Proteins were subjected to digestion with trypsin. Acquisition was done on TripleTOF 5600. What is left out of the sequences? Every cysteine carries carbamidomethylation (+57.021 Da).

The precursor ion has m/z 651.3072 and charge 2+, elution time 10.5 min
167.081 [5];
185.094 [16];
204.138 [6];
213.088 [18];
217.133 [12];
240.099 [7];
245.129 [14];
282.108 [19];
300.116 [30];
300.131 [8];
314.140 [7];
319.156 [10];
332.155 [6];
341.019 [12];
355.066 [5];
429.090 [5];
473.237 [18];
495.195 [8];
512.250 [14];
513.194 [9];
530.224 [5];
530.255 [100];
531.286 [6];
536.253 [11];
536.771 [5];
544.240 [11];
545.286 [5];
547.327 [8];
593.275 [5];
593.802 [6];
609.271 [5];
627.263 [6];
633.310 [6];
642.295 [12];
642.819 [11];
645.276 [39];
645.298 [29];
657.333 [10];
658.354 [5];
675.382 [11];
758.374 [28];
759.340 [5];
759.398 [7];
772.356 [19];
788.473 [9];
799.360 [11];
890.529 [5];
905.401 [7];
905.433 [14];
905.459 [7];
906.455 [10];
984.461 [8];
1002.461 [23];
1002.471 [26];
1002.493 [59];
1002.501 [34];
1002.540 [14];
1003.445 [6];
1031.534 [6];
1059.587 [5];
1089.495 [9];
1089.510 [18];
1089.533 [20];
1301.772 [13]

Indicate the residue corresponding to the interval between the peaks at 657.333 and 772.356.
Between the peaks lies a gap of 115.023, matching aspartate (D), for which the residue mass is 115.027.

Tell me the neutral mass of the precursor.
Mass (neutral) 1300.600 Da, computed as (m/z − 1.00728) × 2.

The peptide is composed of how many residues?
A total of 12 residues.

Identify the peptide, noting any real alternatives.
1. DPSPFIDPNDGK | 0.99

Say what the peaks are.
319.156 y3, 530.255 y5, 645.276 y6, 758.374 y7, 905.433 y8, 1002.493 y9, 1089.510 y10, 593.802 y11++, 213.088 b2, 300.116 b3, 544.240 b5, 657.333 b6, 772.356 b7, 512.250 y5-H2O, 627.263 y6-H2O, 314.140 y6-H2O++, 984.461 y9-H2O, 536.253 y10-H2O++, 282.108 b3-H2O, 185.094 a2, 642.295 prec-H2O++, 217.133 int(PF-CO), 245.129 int(PF), 473.237 int(PFID)

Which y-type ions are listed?
y3, y5, y6, y7, y8, y9, y10 and y11.

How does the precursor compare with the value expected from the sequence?
m/z (calc) = 651.3040; error = +4.8 ppm.

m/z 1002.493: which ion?
At m/z 1002.493 the ion is y9, which denotes the last 9 residues (PFIDPNDGK), charge 1+.

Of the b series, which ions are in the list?
b2, b3, b5, b6 and b7.